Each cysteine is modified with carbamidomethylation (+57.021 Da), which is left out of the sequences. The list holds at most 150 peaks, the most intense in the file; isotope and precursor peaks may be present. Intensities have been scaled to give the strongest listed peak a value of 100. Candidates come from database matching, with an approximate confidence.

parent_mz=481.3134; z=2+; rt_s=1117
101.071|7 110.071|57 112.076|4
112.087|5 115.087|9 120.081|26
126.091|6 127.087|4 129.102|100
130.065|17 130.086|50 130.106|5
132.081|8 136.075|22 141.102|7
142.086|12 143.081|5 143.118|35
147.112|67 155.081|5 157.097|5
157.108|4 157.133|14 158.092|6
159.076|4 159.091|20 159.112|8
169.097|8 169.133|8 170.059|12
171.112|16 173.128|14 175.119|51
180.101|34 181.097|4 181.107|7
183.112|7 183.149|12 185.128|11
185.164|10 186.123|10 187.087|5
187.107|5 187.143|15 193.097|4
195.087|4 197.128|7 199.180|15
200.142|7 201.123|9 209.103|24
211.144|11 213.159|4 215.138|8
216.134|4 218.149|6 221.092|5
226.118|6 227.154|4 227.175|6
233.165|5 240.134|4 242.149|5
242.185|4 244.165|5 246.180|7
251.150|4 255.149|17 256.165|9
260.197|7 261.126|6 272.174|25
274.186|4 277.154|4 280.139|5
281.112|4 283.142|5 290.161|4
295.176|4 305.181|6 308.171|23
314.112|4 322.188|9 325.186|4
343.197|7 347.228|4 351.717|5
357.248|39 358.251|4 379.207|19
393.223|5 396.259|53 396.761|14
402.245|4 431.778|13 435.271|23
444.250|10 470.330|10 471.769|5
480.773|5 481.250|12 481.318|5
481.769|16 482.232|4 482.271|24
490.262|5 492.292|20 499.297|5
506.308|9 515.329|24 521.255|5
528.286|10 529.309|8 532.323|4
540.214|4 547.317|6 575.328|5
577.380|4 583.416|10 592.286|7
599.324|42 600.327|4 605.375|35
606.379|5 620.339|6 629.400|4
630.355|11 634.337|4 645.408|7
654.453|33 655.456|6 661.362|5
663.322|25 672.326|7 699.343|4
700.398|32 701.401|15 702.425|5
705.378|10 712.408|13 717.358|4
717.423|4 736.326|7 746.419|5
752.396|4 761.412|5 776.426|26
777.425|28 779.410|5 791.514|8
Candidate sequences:
* VAHAILPIK (near certain)
Formula: C46H80N12O10
Explained intensity: 38%
Neutral mass: 960.612 Da
Order not shown by the fragments: none
Fragment assignments: Imm-H (110.071) | y1-H2O (129.102) | y1-NH3 (130.086) | y1-H2O 13C (130.106) | a2 (143.118) | y1 (147.112) | b2 (171.112) | y4-NH3^2 (227.154) | y2-H2O (242.185) | y2 (260.197) | int(AHA) (280.139) | b3-H2O (290.161) | b3 (308.171) | int(HAI) (322.188) | b7^2 (351.717) | y3 (357.248) | y3 13C (358.251) | b4 (379.207) | int(AHAI) (393.223) | y7^2 (396.259) | y7^2 13C (396.761) | y8^2 (431.778) | int(HAIL) (435.271) | y4 (470.330) | b5 (492.292) | a6 (577.380) | y5 (583.416) | b6 (605.375) | b6 13C (606.379) | y6 (654.453) | y6 13C (655.456) | b7 (702.425) | y7 (791.514)

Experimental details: Recorded for this sample: organism: Homo sapiens; material: ancient dental calculus; protein fraction: insoluble (GuHCl). Protease for the digest: trypsin.